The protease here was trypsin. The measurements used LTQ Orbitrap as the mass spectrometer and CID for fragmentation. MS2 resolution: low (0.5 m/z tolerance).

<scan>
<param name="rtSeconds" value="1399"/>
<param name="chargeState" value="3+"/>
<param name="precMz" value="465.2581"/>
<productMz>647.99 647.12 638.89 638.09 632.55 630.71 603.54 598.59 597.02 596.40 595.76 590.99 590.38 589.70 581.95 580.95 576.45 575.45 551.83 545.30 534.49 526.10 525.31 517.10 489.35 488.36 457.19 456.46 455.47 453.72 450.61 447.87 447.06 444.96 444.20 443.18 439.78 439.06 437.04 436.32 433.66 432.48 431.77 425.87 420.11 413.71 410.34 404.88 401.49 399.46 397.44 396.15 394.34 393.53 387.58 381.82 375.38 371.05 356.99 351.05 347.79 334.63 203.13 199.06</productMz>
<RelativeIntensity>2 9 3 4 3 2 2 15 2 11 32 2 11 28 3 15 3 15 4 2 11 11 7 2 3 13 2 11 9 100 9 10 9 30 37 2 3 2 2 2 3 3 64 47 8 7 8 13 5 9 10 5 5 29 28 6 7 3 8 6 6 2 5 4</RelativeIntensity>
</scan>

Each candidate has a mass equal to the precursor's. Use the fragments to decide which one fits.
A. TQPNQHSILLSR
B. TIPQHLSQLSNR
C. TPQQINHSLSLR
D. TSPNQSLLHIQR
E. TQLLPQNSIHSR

C, i.e. TPQQINHSLSLR. Number of matched b and y ions: 7 for A, 5 for B, 12 for C, 4 for D and 5 for E.

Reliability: 99%
Peaks accounted for:
- y3, 375.38
- y10³⁺, 399.46
- y11³⁺, 431.77
- b8²⁺, 453.72
- b4, 455.47
- y4, 488.36
- y4+i, 489.35
- y9²⁺, 534.49
- y5, 575.45
- y5+i, 576.45
- y10²⁺, 598.59
- y11²⁺, 647.12